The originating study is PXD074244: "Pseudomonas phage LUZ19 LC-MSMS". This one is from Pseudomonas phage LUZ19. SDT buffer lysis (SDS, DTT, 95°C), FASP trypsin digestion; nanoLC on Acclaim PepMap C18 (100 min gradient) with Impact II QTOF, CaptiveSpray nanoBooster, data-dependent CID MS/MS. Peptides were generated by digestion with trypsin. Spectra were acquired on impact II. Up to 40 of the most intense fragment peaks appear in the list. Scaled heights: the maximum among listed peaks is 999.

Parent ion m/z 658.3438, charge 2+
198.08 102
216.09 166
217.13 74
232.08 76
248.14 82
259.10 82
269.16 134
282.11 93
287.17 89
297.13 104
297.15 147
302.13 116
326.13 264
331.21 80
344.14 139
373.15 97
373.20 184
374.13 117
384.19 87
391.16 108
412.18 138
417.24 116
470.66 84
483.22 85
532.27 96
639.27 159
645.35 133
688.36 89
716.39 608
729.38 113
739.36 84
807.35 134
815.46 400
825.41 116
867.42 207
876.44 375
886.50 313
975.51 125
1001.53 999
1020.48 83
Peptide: GASVDAVALDIER, probability 99%
Monoisotopic mass: 1314.6779 Da
Explained intensity: 48%
Cleavages seen: 7 of 12
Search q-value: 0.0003
Protein: Internal virion protein (gp35, A9J7C2)
Protein positions: 94-106
Precursor neutral mass: 1314.673 Da
Fragment annotation:
y9 1001.53
y6 716.39
y7 815.46
y8 886.50
b4-H2O 297.15
b5-H2O 412.18
y5 645.35
y3 417.24
int(SVD) 302.13
b3-H2O 198.08
y4 532.27
b6-H2O 483.22